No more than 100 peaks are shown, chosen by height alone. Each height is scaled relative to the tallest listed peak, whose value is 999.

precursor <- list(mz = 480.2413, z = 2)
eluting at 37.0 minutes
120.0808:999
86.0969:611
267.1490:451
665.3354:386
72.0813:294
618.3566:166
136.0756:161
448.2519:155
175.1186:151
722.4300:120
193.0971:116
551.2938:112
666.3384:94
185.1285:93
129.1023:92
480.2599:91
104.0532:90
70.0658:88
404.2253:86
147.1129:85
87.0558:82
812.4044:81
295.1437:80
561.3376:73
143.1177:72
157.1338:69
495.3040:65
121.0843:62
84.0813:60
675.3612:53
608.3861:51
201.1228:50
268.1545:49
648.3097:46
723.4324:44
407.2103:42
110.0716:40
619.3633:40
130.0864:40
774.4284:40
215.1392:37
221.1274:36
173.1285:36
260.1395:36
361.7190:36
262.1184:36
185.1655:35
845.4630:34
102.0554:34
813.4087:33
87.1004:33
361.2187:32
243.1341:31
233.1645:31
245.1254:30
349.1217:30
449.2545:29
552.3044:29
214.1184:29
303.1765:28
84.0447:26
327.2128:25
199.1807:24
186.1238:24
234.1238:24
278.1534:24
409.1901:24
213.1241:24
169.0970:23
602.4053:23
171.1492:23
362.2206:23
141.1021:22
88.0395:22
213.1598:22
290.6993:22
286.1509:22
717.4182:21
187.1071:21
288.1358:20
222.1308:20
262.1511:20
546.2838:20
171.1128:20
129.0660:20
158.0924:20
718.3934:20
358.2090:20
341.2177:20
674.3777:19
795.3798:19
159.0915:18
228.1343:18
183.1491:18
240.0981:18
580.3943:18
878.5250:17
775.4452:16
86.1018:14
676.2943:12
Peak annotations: 175.1186 y1 +R, 303.1765 y2 +Q, 404.2253 y3 +T, 551.2938 y4 +F, 665.3354 y5 +N, 812.4044 y6 +F, 295.1437 b2 +FF, 409.1901 b3 +N, 158.0924 y1-NH3, 286.1509 y2-NH3, 648.3097 y5-NH3, 795.3798 y6-NH3, 267.1490 a2, 84.0447 imm Q-NH3, 87.0558 imm N, 120.0808 imm F, 121.0843 imm F isotope, 268.1545 a2 isotope, 666.3384 y5 isotope, 813.4087 y6 isotope
Proposed sequence: FFNFTQR [confident]
Modified residues: none
Calculated monoisotopic mass: 958.4661 Da
Precursor mass error: +2.0 ppm
Matched intensity: 40%
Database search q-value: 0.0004
Order taken from the database: none

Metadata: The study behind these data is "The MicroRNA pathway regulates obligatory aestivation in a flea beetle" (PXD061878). Source organism: Psylliodes chrysocephalus. The sample: material: whole body, adult females (pool of 4). Enzyme used for proteolysis: trypsin. Peptides were fragmented with HCD and the spectra were recorded on Q Exactive.